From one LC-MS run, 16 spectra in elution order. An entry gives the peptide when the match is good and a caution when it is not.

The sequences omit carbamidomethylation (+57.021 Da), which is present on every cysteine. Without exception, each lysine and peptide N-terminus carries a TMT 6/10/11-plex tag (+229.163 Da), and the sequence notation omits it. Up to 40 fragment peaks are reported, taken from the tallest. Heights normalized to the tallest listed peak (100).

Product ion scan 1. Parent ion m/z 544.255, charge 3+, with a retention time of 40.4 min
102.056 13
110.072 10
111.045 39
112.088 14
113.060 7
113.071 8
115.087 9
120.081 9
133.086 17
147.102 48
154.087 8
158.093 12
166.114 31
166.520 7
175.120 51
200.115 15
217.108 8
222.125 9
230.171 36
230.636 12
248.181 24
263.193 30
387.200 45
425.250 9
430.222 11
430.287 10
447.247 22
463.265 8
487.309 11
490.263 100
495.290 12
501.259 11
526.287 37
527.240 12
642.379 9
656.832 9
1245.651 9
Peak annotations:
* 102.056 = imm. E
* 112.088 = imm. R-NH3
* 158.093 = y1-NH3
* 166.114 = y2^2+
* 175.120 = y1
* 222.125 = y3-NH3^2+
* 230.171 = tag ion
* 230.636 = y3^2+
* 387.200 = y6^2+
* 430.287 = b2
* 487.309 = b3
Ranked matches: {"SLGGM[Oxidation]S[Phospho]PSEERR": "98%"}

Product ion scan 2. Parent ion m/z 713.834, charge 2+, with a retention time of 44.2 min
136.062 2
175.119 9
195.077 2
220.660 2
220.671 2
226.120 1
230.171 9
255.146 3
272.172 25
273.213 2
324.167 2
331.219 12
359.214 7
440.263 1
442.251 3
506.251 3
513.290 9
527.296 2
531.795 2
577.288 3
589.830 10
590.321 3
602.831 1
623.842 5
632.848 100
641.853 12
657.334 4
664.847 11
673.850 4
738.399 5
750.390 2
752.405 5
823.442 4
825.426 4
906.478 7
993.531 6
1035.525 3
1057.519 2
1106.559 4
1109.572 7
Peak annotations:
* 175.119 = y1
* 230.171 = tag ion
* 255.146 = y2-NH3
* 272.172 = y2
* 331.219 = a1
* 359.214 = b1
* 440.263 = y4-H3PO4
* 442.251 = b2-CH4SO
* 506.251 = b2
* 513.290 = b3-CH4SO
* 527.296 = y5-H3PO4
* 577.288 = b3
* 664.847 = parent-H3PO4^2+
* 738.399 = b5-CH4SO
* 752.405 = y7-H3PO4
* 823.442 = y8-H3PO4
* 1057.519 = b8-H3PO4
Ranked matches: {"EM[Oxidation]APQSVS[Phospho]PR": "95%"}

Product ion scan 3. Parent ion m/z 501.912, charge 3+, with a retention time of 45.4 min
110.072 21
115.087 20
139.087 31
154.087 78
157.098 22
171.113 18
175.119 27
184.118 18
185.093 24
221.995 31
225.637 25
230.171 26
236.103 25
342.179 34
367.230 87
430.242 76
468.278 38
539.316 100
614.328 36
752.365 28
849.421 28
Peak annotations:
* 110.072 = imm. H
* 157.098 = int. PS-CO
* 175.119 = y1
* 184.118 = b1^2+
* 185.093 = int. PS
* 225.637 = b2-H2O^2+
* 230.171 = tag ion
* 342.179 = y7-H3PO4^2+
* 367.230 = b1
* 430.242 = y4
* 468.278 = b2
* 539.316 = b3
* 614.328 = y6
* 752.365 = parent^2+
Ranked matches: {"HTAPSS[Phospho]PSPGTR": "90%", "HTAPS[Phospho]SPSPGTR": "5%"}

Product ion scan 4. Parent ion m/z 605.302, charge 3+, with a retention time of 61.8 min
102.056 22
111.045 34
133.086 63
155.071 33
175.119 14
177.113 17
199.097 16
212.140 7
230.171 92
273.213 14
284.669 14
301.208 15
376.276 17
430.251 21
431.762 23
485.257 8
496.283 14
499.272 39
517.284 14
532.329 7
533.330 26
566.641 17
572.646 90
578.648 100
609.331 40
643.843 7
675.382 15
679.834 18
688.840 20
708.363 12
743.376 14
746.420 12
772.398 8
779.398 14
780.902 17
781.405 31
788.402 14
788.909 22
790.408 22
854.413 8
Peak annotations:
* 102.056 = imm. E
* 230.171 = tag ion
* 273.213 = a1
* 301.208 = b1
* 376.276 = y1
* 430.251 = b2
* 431.762 = y5^2+
* 496.283 = y6^2+
* 499.272 = b3-H3PO4
* 572.646 = parent-H3PO4^3+
* 609.331 = y8^2+
* 643.843 = y9-H3PO4^2+
* 675.382 = y3-NH3
* 708.363 = y10-H3PO4^2+
* 746.420 = y4-NH3
* 854.413 = b6-H3PO4
Ranked matches: {"AES[Phospho]PEEVACRK": "99%"}

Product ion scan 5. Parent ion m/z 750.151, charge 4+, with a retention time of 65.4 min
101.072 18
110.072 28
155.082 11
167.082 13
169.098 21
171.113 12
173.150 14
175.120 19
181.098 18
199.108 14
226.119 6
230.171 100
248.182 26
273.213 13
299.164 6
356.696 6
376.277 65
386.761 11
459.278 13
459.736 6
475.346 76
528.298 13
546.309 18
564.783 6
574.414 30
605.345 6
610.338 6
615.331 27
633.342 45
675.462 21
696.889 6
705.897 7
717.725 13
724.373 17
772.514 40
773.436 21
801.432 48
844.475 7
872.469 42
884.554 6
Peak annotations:
* 101.072 = imm. Q
* 155.082 = int. PG
* 169.098 = int. PA
* 171.113 = int. PT-CO
* 181.098 = int. PT-H2O
* 199.108 = int. PT
* 226.119 = int. QP
* 230.171 = tag ion
* 376.277 = y1
* 386.761 = y5^2+
* 459.278 = b2
* 475.346 = y2
* 528.298 = b3-H2O
* 546.309 = b3
* 574.414 = y3
* 605.345 = a4
* 615.331 = b4-H2O
* 633.342 = b4
* 675.462 = y4
* 772.514 = y5
* 773.436 = a6
* 801.432 = b6
* 844.475 = a7
* 872.469 = b7
Ranked matches: {"TQSSPAAPGSM[Oxidation]KS[Phospho]PTDQPTVVK": "60%", "TQSSPAAPGS[Phospho]M[Oxidation]KSPTDQPTVVK": "15%", "TQSSPAAPGSM[Oxidation]KSPT[Phospho]DQPTVVK": "15%"}

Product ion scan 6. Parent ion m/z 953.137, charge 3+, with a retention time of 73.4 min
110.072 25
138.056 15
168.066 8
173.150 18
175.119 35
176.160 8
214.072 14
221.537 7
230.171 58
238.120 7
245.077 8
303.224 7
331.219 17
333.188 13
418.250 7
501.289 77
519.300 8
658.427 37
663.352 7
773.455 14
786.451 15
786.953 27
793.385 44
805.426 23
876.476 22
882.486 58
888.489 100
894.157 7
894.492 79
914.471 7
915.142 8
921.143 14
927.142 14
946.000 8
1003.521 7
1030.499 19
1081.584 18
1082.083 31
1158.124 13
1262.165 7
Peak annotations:
* 110.072 = imm. H
* 175.119 = y1
* 230.171 = tag ion
* 303.224 = a1
* 331.219 = b1
* 333.188 = y3
* 418.250 = b2
* 501.289 = b3-H2O
* 519.300 = b3
* 658.427 = y6
* 773.455 = y7
* 786.451 = y12^2+
* 786.953 = y12^2+ isotope
* 888.489 = y8
Ranked matches: {"TSTPT[Phospho]GHGAS[Phospho]PTKQDDLVISAR": "45%", "TST[Phospho]PTGHGAS[Phospho]PTKQDDLVISAR": "25%", "TST[Phospho]PT[Phospho]GHGASPTKQDDLVISAR": "10%"}

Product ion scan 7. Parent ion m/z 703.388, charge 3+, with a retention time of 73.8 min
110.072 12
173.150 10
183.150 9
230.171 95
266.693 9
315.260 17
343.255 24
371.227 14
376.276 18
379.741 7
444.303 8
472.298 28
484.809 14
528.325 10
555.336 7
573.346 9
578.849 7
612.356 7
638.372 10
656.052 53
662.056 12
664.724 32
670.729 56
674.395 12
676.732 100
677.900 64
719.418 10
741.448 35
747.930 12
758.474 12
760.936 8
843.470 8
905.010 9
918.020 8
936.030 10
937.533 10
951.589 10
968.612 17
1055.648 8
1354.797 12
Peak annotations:
* 230.171 = tag ion
* 266.693 = y2^2+
* 315.260 = a1
* 343.255 = b1
* 371.227 = y4-NH3^2+
* 376.276 = y1
* 379.741 = y4^2+
* 444.303 = a2
* 472.298 = b2
* 484.809 = y6^2+
* 528.325 = y7^2+
* 555.336 = b3-H2O
* 573.346 = b3
* 578.849 = y8^2+
* 670.729 = parent-H3PO4^3+
* 677.900 = y10^2+
* 719.418 = y11-H3PO4^2+
* 741.448 = y4-NH3
* 758.474 = y4
* 951.589 = y6-NH3
* 968.612 = y6
* 1055.648 = y7
* 1354.797 = y10
Ranked matches: {"LETT[Phospho]PTTSPLPERK": "98%"}

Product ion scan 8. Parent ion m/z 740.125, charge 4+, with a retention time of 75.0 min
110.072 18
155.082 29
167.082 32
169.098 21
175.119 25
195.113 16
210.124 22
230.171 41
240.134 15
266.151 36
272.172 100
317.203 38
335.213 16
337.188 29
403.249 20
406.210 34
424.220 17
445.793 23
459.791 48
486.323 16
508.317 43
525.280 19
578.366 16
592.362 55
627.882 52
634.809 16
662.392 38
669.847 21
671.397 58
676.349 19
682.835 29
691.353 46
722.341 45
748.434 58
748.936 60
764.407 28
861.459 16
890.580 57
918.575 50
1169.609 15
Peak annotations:
* 155.082 = int. PG
* 169.098 = int. AP
* 175.119 = y1
* 195.113 = int. PP
* 230.171 = tag ion
* 240.134 = int. PAA
* 266.151 = int. APP
* 272.172 = y2
* 317.203 = b4-H2O^2+
* 337.188 = int. PPAA
* 403.249 = b6^2+
* 424.220 = int. PPAAS
* 459.791 = b7^2+
* 508.317 = b8^2+
* 525.280 = y5-H3PO4
* 592.362 = b10^2+
* 627.882 = b11^2+
* 662.392 = b12-H2O^2+
* 671.397 = b12^2+
* 748.434 = b14^2+
* 748.936 = b14^2+ isotope
* 764.407 = y8-H3PO4
* 861.459 = y9-H3PO4
* 890.580 = a7
* 918.575 = b7
Ranked matches: {"RAPPGPLPPAASPGPPAAS[Phospho]PPAAPSS[Phospho]PR": "70%", "RAPPGPLPPAASPGPPAAS[Phospho]PPAAPS[Phospho]SPR": "20%"}

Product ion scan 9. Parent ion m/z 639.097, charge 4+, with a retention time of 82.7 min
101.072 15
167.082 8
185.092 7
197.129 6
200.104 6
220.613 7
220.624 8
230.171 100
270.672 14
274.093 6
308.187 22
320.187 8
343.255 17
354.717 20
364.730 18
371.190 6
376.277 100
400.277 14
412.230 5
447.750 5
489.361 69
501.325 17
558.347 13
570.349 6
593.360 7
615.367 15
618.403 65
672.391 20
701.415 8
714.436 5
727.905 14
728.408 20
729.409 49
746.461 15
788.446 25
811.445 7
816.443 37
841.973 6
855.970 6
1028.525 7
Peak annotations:
* 101.072 = imm. Q
* 167.082 = int. SP-H2O
* 185.092 = int. SP
* 200.104 = int. AQ
* 230.171 = tag ion
* 343.255 = b1
* 364.730 = y4-H2O^2+
* 371.190 = int. QEL
* 376.277 = y1
* 400.277 = b2
* 489.361 = y2
* 501.325 = b3
* 558.347 = b4
* 570.349 = int. PDK
* 615.367 = b5
* 618.403 = y3
* 672.391 = b6
* 701.415 = a7
* 714.436 = y9-H3PO4^2+
* 727.905 = b12-H3PO4^2+
* 728.408 = b12-H3PO4^2+ isotope
* 729.409 = b7
* 746.461 = y4
* 788.446 = a8
* 816.443 = b8
* 1028.525 = b10
Ranked matches: {"LGTGGGGSPDKS[Phospho]PSAQELK": "90%", "LGTGGGGSPDKSPS[Phospho]AQELK": "5%"}

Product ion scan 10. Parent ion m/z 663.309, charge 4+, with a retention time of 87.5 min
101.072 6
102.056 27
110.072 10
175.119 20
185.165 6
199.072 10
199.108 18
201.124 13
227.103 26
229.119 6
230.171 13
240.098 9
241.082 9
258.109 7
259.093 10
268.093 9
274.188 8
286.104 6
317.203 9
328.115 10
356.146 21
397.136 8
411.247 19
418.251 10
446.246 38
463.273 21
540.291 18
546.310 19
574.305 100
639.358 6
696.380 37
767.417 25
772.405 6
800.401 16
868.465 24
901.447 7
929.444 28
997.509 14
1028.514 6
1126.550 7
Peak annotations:
* 101.072 = imm. Q
* 102.056 = imm. E
* 110.072 = imm. H
* 175.119 = y1
* 199.108 = int. PE-CO
* 201.124 = int. EV-CO
* 227.103 = int. PE
* 229.119 = int. EV
* 230.171 = tag ion
* 240.098 = int. EQ-H2O
* 241.082 = int. EE-H2O
* 258.109 = int. EQ
* 259.093 = int. EE
* 274.188 = y2
* 317.203 = b1
* 356.146 = int. PEE
* 411.247 = y3
* 418.251 = a2
* 446.246 = b2
* 540.291 = y4
* 546.310 = a3
* 574.305 = b3
* 639.358 = y5
* 696.380 = y6
* 767.417 = y7
* 772.405 = a5
* 800.401 = b5
* 868.465 = y8
* 901.447 = a6
* 929.444 = b6
* 997.509 = y9
* 1028.514 = b7
* 1126.550 = y10
Ranked matches: {"SEQPEEVLS[Phospho]SEEETAGVEHVR": "55%", "SEQPEEVLSS[Phospho]EEETAGVEHVR": "45%"}

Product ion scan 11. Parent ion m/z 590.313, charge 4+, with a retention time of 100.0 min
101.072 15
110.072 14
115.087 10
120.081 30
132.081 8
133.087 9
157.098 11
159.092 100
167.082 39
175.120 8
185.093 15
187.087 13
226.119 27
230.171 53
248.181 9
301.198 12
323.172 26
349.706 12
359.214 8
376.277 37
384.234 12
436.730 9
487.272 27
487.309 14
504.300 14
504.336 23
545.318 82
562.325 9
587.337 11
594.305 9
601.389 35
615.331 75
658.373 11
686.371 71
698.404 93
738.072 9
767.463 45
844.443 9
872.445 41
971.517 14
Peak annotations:
* 101.072 = imm. Q
* 157.098 = int. SP-CO
* 159.092 = imm. W
* 167.082 = int. SP-H2O
* 185.093 = int. SP
* 226.119 = int. PQ
* 230.171 = tag ion
* 301.198 = y3^2+
* 323.172 = int. PPQ
* 359.214 = b1
* 376.277 = y1
* 384.234 = y5-H3PO4^2+
* 436.730 = y13^4+
* 487.272 = b2
* 487.309 = y2-NH3
* 504.336 = y2
* 545.318 = y8-H3PO4^2+
* 587.337 = a3
* 594.305 = y8^2+
* 601.389 = y3
* 615.331 = b3
* 658.373 = a4
* 686.371 = b4
* 767.463 = y5-H3PO4
* 872.445 = b5
* 971.517 = b6
Ranked matches: {"EQQAWVISPPQPS[Phospho]PQK": "99%"}

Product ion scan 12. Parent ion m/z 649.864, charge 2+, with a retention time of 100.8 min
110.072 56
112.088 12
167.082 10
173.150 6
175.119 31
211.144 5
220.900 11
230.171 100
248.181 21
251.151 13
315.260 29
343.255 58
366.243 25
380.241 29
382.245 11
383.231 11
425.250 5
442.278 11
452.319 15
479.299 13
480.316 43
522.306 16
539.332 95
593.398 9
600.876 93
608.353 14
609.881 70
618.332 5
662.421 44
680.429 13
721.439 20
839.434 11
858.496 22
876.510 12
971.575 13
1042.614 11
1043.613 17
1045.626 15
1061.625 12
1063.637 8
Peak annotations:
* 110.072 = imm. H
* 112.088 = imm. R-NH3
* 175.119 = y1
* 211.144 = int. PL
* 230.171 = tag ion
* 251.151 = int. HL
* 315.260 = a1
* 343.255 = b1
* 380.241 = b5-H3PO4^2+
* 425.250 = y4-NH3
* 442.278 = y4
* 452.319 = a2
* 480.316 = b2
* 522.306 = y5-NH3
* 539.332 = y5
* 593.398 = b3
* 600.876 = parent-H3PO4^2+
* 608.353 = y6-H3PO4
* 662.421 = b4-H3PO4
* 721.439 = y7-H3PO4
* 839.434 = b5-H2O
* 858.496 = y8-H3PO4
Ranked matches: {"LHLS[Phospho]PPLGR": "99%"}

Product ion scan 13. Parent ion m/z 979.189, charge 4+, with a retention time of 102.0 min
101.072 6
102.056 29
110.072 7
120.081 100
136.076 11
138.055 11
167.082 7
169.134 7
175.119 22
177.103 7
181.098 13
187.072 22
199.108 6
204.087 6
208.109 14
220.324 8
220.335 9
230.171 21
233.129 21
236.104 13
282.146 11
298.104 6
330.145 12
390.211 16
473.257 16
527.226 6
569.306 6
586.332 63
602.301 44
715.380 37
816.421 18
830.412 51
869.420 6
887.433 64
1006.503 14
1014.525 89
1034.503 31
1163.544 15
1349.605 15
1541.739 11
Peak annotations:
* 101.072 = imm. Q
* 102.056 = imm. E
* 120.081 = imm. F
* 136.076 = imm. Y
* 175.119 = y1
* 181.098 = int. PT-H2O
* 187.072 = int. GE
* 199.108 = int. PT
* 230.171 = tag ion
* 390.211 = y3
* 473.257 = b3
* 569.306 = y5-NH3
* 586.332 = y5
* 602.301 = b4
* 715.380 = b5
* 816.421 = y7
* 830.412 = b6
* 869.420 = b7-H2O
* 887.433 = b7
* 1006.503 = a8
* 1014.525 = y9
* 1034.503 = b8
* 1163.544 = b9
* 1349.605 = b11
Ranked matches: {"GGEELDGFEGEASSTSM[Oxidation]ISGASS[Phospho]PYQPTTEPVSQR": "35%", "GGEELDGFEGEASSTSM[Oxidation]ISGASSPY[Phospho]QPTTEPVSQR": "10%", "GGEELDGFEGEAS[Phospho]STSM[Oxidation]ISGASSPYQPTTEPVSQR": "10%", "GGEELDGFEGEASSTSM[Oxidation]ISGAS[Phospho]SPYQPTTEPVSQR": "10%"}

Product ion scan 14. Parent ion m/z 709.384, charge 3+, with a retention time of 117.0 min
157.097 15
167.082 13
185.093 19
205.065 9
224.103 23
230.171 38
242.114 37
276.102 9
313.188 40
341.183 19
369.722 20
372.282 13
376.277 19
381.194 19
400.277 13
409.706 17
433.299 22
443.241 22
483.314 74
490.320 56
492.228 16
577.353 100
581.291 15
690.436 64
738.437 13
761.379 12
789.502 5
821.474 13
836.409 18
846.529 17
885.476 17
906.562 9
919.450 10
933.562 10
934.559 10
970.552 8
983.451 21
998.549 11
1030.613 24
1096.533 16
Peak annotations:
* 157.097 = int. GV
* 167.082 = int. PS-H2O
* 185.093 = int. PS
* 205.065 = int. GM[Oxidation]
* 224.103 = int. PSG-H2O
* 230.171 = tag ion
* 242.114 = int. PSG
* 341.183 = int. PSGV
* 372.282 = a2
* 376.277 = y1
* 400.277 = b2
* 433.299 = y2
* 483.314 = b3-H3PO4
* 490.320 = y3
* 577.353 = y4
* 581.291 = b3
* 690.436 = y5
* 738.437 = b6-H3PO4
* 761.379 = b5-H2O
* 789.502 = y6
* 836.409 = b6
* 846.529 = y7
* 885.476 = b7-H3PO4
* 919.450 = b7-CH4SO
* 933.562 = y8
* 934.559 = y8 isotope
* 983.451 = b7
* 998.549 = b8-H3PO4
* 1030.613 = y9
* 1096.533 = b8
Ranked matches: {"GLT[Phospho]PTGM[Oxidation]LPSGVLSGGK": "99%"}

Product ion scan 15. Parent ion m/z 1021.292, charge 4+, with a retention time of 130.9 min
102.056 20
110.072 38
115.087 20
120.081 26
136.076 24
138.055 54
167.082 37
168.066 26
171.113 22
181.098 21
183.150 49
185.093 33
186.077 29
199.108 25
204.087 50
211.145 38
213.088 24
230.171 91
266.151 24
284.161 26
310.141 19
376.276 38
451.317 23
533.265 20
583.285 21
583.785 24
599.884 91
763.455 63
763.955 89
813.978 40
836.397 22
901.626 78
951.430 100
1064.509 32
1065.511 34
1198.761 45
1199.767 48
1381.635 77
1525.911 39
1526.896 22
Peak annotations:
* 102.056 = imm. E
* 120.081 = imm. F
* 167.082 = int. PS-H2O
* 171.113 = int. TP-CO
* 181.098 = int. TP-H2O
* 183.150 = int. PL-CO
* 185.093 = int. PS
* 199.108 = int. TP
* 211.145 = int. PL
* 213.088 = int. DP
* 230.171 = tag ion
* 266.151 = int. PSV-H2O
* 284.161 = int. PSV
* 376.276 = y1
* 451.317 = y4^2+
* 599.884 = y7^2+
* 763.455 = y10^2+
* 763.955 = y10^2+ isotope
* 813.978 = y11^2+
* 836.397 = b6
* 901.626 = y4
* 951.430 = b7
* 1064.509 = b8
* 1065.511 = b8 isotope
* 1198.761 = y7
* 1199.767 = y7 isotope
* 1381.635 = b11
* 1525.911 = y10
Ranked matches: {"GGFTEDDLTTDPLLSTS[Phospho]PSVITPTEPAEPAKK": "50%", "GGFTEDDLTTDPLLS[Phospho]TSPSVITPTEPAEPAKK": "15%", "GGFTEDDLTTDPLLSTSPS[Phospho]VITPTEPAEPAKK": "15%", "GGFTEDDLTTDPLLST[Phospho]SPSVITPTEPAEPAKK": "10%"}

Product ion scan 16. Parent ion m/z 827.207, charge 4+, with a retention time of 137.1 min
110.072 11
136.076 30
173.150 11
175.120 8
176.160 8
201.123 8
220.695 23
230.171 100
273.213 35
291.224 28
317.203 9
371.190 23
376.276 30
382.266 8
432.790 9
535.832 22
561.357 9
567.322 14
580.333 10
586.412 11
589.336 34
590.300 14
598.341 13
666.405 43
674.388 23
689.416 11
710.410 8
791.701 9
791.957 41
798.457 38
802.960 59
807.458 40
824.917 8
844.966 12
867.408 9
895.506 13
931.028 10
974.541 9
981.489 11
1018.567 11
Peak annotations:
* 230.171 = tag ion
* 376.276 = y1
* 561.357 = y3
* 589.336 = b7-H3PO4^2+
* 666.405 = y8^2+
* 674.388 = b9-H3PO4^2+
* 689.416 = y4
* 895.506 = y12^2+
* 931.028 = y13^2+
* 974.541 = y7
Ranked matches: {"GKFTTS[Phospho]DVAAIETDKEGVQNAK": "35%", "GKFT[Phospho]TSDVAAIETDKEGVQNAK": "30%", "GKFTT[Phospho]SDVAAIETDKEGVQNAK": "25%"}

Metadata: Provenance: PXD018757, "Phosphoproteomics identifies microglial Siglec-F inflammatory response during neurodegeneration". Sample: Mus musculus. Experimental condition: method: TMT labelled, phosphopeptide enrichment, LC-MS/MS. Proteolysis was carried out with trypsin. Precursors were fragmented using HCD.